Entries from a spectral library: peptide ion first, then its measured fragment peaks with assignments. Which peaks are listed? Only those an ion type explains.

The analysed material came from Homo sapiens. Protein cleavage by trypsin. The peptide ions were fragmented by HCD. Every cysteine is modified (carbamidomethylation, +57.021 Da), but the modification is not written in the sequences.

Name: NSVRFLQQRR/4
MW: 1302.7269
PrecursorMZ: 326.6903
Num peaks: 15
112.088 7 immonium R-NH3
120.082 30 immonium F
175.120 33 y1
285.169 31 QR internal
285.661 32 y4-NH3²⁺
294.173 99 y4²⁺
335.203 100 y7³⁺
350.716 46 y5²⁺
368.226 55 y8³⁺
368.560 57 y8³⁺+i
397.236 87 y9³⁺
424.248 88 y6²⁺
442.255 16 y3-NH3
493.786 24 y7-NH3²⁺
570.317 12 y4-NH3
Match confidence: confident

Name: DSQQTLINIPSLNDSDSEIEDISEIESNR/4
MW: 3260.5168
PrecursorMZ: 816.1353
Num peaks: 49
101.071 15 immonium Q
102.055 24 immonium E
167.082 4 PS-H2O internal
175.119 11 y1
183.113 8 SL-H2O internal
185.092 10 PS internal
197.128 4 TL-H2O internal
199.071 9 SE-H2O internal
200.139 9 IN-CO internal
201.123 17 SL internal
203.067 4 b2
215.139 13 TL internal
216.098 4 SQ internal
217.082 14 SE internal
225.122 4 EI-H2O internal
227.066 4 ED-H2O internal
228.134 17 IN internal
229.118 4 DI internal
243.133 16 EI internal
245.077 9 ED internal
289.162 9 y2
313.113 4 b3-H2O
330.166 5 SEI internal
358.160 10 IED internal
376.193 34 y3
412.218 9 NIPS internal
505.236 37 y4
527.245 17 PSLND internal
542.220 12 b5-H2O
560.230 14 b5
618.319 42 y5
655.305 26 b6-H2O
673.316 17 b6
747.362 26 y6
768.390 9 b7-H2O
786.397 13 b7
834.394 100 y7
882.435 9 b8-H2O
883.416 4 b8-NH3
900.440 10 b8
947.476 22 y8
995.509 4 b9-H2O
1013.526 16 b9
1062.503 30 y9
1125.008 4 y20²⁺
1173.543 5 y10-H2O
1191.544 24 y10
1304.630 10 y11
1722.768 4 y15
Match confidence: confident

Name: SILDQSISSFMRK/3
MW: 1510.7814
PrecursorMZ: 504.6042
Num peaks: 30
101.072 9 immonium Q
120.082 18 immonium F
129.103 9 y1-H2O
130.087 7 y1-NH3
147.113 12 y1
173.129 100 a2
199.182 7 IL-CO internal
201.124 28 b2
216.099 2 QS internal
227.177 2 IL internal
229.120 3 LD internal
244.094 9 DQ internal
313.116 3 DQS-H2O internal
331.128 3 DQS internal
357.176 6 LDQ internal
429.234 2 b4
434.260 3 y3
444.212 2 LDQS internal
478.259 3 y8²⁺
533.282 7 y9-H2O²⁺
542.287 9 y9²⁺
581.323 3 y4
599.798 10 y10²⁺
647.333 2 y11-H2O²⁺
656.342 25 y11²⁺
668.357 9 y5
755.390 45 y6
827.412 2 b8-NH3
868.470 9 y7
955.506 20 y8
Match confidence: confident